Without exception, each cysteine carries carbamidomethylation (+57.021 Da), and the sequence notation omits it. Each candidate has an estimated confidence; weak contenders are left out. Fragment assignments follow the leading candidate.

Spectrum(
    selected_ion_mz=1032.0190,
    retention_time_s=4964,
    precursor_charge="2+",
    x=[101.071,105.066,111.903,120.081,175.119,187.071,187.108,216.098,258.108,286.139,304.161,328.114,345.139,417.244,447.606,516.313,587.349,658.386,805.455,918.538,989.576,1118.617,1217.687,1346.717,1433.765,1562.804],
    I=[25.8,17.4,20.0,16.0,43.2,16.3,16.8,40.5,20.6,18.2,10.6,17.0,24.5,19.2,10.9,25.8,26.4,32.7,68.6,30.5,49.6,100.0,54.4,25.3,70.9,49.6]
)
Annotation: y1 +R at 175.119 | y2 +E at 304.161 | y3 +I at 417.244 | y4 +V at 516.313 | y5 +A at 587.349 | y6 +A at 658.386 | y7 +F at 805.455 | y8 +L at 918.538 | y9 +A at 989.576 | y10 +E at 1118.617 | y11 +V at 1217.687 | y12 +E at 1346.717 | y13 +S at 1433.765 | y14 +E at 1562.804 | b2 +AD at 187.071 | b3 +V at 286.139 | internal VS at 187.108 | internal SQ at 216.098 | internal QE at 258.108 | internal SQE at 345.139 | immonium Q at 101.071 | immonium F at 120.081
What it could be:
- ADVSQESEVEALFAAVIER (firm)
Elemental formula: C89H143N23O33; Precursor mass error: +0.8 ppm; Explained intensity: 92%; Bond coverage: 16 of 18; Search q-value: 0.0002; Protein's organism: Synechococcus elongatus; Precursor neutral mass: 2062.023 Da; Stretches of unproven order: A1-D2, S4-Q5

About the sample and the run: Origin (species): Synechococcus elongatus PCC 7942 = FACHB-805. The sample: strain: PCC 7942; material: isolated thylakoid membranes; genotype: wild type; medium: BG11; treatment: growth light (40 µmol photons m-2 s-1); time: 14 days. Enzymatic digestion was performed using trypsin. Instrument | Q Exactive.